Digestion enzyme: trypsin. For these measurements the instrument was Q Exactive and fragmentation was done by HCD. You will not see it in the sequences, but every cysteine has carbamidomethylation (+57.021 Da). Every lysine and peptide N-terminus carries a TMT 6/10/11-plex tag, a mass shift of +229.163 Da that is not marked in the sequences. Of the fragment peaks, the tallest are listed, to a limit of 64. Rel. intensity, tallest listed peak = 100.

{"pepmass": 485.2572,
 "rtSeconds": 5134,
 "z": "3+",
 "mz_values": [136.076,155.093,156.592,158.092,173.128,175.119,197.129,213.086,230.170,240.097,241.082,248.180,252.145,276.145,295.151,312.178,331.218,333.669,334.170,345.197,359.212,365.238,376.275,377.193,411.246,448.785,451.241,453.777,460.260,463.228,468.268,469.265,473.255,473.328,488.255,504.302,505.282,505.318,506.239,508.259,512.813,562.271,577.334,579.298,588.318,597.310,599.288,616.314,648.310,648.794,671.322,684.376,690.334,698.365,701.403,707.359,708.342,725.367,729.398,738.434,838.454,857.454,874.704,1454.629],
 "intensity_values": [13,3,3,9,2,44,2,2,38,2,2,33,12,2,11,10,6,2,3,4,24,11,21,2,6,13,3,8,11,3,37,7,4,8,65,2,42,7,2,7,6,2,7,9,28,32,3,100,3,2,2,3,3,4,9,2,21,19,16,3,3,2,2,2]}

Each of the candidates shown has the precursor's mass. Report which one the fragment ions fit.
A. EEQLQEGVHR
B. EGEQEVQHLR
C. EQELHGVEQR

A: EEQLQEGVHR.

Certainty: high, 99%
Assigned peaks:
y2++	156.592
y1-NH3	158.092
y1	175.119
tag ion	230.170
y2-NH3	295.151
y2	312.178
a1	331.218
b1	359.212
y3	411.246
y4-NH3	451.241
a2	460.260
y4	468.268
b2	488.255
y5-H2O	579.298
a3	588.318
y5	597.310
b3-NH3	599.288
b3	616.314
a4	701.403
y6-H2O	707.359
y6-NH3	708.342
y6	725.367
b4	729.398
y7	838.454
b5	857.454